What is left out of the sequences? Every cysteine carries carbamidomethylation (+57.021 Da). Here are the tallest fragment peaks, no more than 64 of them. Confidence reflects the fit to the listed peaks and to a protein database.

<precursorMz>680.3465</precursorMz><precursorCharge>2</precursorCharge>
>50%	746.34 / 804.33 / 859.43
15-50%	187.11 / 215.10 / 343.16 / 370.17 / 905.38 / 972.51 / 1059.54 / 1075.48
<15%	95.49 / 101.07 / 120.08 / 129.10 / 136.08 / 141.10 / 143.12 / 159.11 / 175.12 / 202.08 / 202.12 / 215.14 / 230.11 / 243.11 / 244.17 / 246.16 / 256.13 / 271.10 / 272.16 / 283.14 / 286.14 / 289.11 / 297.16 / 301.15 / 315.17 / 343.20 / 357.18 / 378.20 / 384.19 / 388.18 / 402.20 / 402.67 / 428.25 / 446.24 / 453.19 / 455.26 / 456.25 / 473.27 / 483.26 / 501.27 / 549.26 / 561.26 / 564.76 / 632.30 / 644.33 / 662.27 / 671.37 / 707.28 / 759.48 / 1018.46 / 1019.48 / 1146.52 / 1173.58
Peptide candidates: {"VSNSIINADAEAR": 0.99}
Mods: none; Elemental formula: C55H94N18O22; Calculated mass: 1358.6790 Da; Backbone bonds with an ion: 10 of 12; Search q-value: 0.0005; Order not fixed by the main ion series: V1-S2, A10-E11
Fragment matches:
ion	m/z
a2	159.11
y1	175.12
b2	187.11
int(SN)	202.08
y2	246.16
int(SNS-18)	271.10
b3-18	283.14
int(SNS)	289.11
int(NSI-18)	297.16
b3	301.15
int(NSI)	315.17
b4-18	370.17
b4	388.18
int(SNSI)	402.20
int(NSII)	428.25
y4	446.24
b5-18	483.26
y5	561.26
y6	632.30
y7	746.34
y8	859.43
y9	972.51
y10	1059.54
y11	1173.58

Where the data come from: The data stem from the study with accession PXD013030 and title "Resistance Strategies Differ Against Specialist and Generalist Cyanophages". Experimental condition: organism: Synechococcus; treatment: cyanophage infection. Digestion enzyme: trypsin. The measurements used Q Exactive as the mass spectrometer and HCD for fragmentation.